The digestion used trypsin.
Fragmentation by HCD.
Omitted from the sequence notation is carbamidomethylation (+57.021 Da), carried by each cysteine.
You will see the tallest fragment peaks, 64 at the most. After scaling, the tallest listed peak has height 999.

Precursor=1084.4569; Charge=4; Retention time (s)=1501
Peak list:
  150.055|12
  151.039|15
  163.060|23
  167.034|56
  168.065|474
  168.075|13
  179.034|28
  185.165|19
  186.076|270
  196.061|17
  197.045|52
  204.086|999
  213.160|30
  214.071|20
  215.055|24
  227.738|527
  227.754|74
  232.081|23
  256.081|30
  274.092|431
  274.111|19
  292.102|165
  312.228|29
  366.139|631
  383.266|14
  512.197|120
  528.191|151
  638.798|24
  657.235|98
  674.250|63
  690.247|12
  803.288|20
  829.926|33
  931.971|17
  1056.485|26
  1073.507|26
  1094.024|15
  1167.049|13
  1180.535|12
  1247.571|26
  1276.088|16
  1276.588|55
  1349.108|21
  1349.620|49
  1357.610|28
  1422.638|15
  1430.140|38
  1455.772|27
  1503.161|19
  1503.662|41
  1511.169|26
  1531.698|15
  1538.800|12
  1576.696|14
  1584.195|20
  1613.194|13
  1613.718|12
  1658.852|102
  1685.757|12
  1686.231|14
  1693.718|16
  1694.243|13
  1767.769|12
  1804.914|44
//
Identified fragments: 168.065 = oxonium HexNAc-2H2O | 185.165 = a2 | 186.076 = oxonium HexNAc-H2O | 204.086 = oxonium HexNAc | 213.160 = b2 | 274.092 = oxonium NeuAc-H2O | 292.102 = oxonium NeuAc | 312.228 = b3 | 366.139 = oxonium HexHexNAc | 383.266 = b4 | 512.197 = oxonium HexHexNAcFuc | 528.191 = oxonium Hex2HexNAc | 657.235 = oxonium HexHexNAcNeuAc | 829.926 = Y1 2+ | 1056.485 = y10-NH3 | 1073.507 = y10 | 1455.772 = Y0 | 1658.852 = Y1 | 1804.914 = Y1+Fuc
Peptide call: VLVAPPSEEAN[Glycan:HexNAc5Hex7Fuc1NeuAc2]TTK as its M+1 isotope
Match probability: 90%
Molecular formula: C173H285N23O103
Calculated monoisotopic mass: 4332.7770 Da
Backbone bonds with an ion: 3 of 13
Residues whose order the peaks leave open: V1-L2, P5-K14